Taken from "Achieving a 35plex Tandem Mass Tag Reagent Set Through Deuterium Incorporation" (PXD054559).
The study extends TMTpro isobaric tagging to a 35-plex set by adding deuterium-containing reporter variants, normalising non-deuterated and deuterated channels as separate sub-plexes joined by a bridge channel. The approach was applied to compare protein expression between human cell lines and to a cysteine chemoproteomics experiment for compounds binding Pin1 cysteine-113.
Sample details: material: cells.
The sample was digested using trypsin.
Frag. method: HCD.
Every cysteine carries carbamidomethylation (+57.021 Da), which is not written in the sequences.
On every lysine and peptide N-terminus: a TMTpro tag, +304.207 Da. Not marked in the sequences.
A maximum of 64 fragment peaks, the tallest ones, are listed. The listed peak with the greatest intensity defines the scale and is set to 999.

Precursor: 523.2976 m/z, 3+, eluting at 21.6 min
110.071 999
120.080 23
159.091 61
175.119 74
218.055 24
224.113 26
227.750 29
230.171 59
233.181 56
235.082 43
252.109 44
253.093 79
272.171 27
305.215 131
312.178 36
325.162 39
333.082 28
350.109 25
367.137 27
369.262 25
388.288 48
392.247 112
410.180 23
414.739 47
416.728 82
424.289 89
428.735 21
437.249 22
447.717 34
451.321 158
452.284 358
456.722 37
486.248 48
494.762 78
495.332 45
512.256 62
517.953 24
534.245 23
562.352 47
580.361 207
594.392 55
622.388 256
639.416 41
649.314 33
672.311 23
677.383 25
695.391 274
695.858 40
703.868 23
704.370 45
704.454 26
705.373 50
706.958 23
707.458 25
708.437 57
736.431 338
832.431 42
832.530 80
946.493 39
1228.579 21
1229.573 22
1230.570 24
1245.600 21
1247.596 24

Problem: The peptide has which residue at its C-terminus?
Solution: K, lysine.

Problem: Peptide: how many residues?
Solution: Number of residues: 8.

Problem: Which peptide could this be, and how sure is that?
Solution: FAVNHDEK
Conf.: 0.99

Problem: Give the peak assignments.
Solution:
- H immonium, 110.071
- b1, 452.284
- b4, 736.431
- y3, 695.391
- b3, 622.388
- y2, 580.361
- y1, 451.321
- intact tag, 305.215
- a1, 424.289
- y4 2+, 416.728
- HD internal, 253.093
- b6 2+, 494.762
- a4, 708.437
- a3, 594.392
- b6-NH3 2+, 486.248
- y2-H2O, 562.352
- NH internal, 252.109
- y5, 946.493
- NHD internal, 367.137
- NH-CO internal, 224.113
- y3-H2O, 677.383
- F immonium, 120.080
- b5 2+, 437.249
- b5-NH3 2+, 428.735